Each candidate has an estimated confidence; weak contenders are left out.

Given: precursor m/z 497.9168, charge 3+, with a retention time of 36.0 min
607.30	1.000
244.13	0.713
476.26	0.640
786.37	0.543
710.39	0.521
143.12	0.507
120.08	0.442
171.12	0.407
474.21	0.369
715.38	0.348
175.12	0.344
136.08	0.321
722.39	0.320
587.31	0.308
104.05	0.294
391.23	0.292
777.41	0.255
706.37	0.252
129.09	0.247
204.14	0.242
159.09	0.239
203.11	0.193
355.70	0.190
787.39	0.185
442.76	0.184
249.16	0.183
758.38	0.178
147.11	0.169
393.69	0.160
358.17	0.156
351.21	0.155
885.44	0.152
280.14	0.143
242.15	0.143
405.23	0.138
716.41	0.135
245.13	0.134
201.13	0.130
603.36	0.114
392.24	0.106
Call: SRDDLQAVMAMVR
Estimated confidence: firm, 99%
PTMs: none
Formula: C60H106N20O20S2
Calculated monoisotopic mass: 1490.7334 Da
Mass error: -3.2 ppm
Explained intensity: 36%
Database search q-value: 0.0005
Taxon: Escherichia coli
What each peak is:
m/z 104.05: imm. M
m/z 175.12: y1+
m/z 358.17: b6++
m/z 393.69: b7++
m/z 405.23: y3+
m/z 476.26: y4+
m/z 607.30: y5+
m/z 706.37: y6+
m/z 758.38: a7+
m/z 777.41: y7+
m/z 786.37: b7+
m/z 885.44: b8+

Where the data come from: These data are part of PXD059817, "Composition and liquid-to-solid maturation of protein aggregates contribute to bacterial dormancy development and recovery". Sample organism: Escherichia coli. enzyme=trypsin. The instrument in this experiment was Q Exactive HF.